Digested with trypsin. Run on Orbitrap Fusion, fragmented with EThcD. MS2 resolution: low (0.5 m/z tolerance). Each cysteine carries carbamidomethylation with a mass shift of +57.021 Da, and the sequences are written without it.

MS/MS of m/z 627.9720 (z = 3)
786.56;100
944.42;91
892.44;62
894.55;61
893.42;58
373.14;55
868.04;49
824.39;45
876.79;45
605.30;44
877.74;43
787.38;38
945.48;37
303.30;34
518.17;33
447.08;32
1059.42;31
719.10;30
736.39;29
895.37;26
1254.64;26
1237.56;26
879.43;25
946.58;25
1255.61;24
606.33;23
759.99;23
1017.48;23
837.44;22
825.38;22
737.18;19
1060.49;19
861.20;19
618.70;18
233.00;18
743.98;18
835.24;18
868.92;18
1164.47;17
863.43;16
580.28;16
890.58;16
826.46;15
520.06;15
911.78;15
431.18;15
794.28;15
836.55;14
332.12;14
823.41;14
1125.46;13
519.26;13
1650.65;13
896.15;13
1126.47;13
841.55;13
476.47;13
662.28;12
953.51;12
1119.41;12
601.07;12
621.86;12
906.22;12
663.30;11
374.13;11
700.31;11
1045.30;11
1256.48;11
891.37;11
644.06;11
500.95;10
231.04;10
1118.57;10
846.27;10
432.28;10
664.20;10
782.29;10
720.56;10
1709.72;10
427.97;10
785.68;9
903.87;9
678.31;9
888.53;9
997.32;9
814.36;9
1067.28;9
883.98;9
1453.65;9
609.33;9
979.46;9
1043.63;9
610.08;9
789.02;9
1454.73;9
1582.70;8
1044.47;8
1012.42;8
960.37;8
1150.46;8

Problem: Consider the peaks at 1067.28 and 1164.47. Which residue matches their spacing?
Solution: The residue matching the gap of 97.19 is proline (P), residue mass 97.05.

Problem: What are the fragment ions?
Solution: 447.08 -> y4, 678.31 -> y7, 960.37 -> y10, 644.06 -> y13++, 700.31 -> y14++, 743.98 -> y15++, 794.28 -> y16++, 431.18 -> z4, 518.17 -> z5, 605.30 -> z6, 662.28 -> z7, 719.10 -> z8, 944.42 -> z10, 1059.42 -> z11, 786.56 -> z16++, 868.04 -> z17++, 782.29 -> b15++, 824.39 -> c7, 1067.28 -> c9, 1164.47 -> c10, 876.79 -> c17++, 231.04 -> y2-NH3, 303.30 -> z3 or z6++

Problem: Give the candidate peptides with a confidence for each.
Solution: MYTSIPNDKPGGSSQATK
Posterior probability: 99%

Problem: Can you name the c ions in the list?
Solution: c7, c9, c10 and c17.

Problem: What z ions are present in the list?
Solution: z4, z5, z6, z7, z8, z10, z11, z16 and z17.

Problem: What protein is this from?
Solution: Chromatin modification-related protein EAF3 (EAF3, Q12432), residues 37 to 54.

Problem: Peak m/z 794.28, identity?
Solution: m/z 794.28 is assigned as y16++, that is, the last 16 residues (TSIPNDKPGGSSQATK), charge 2+.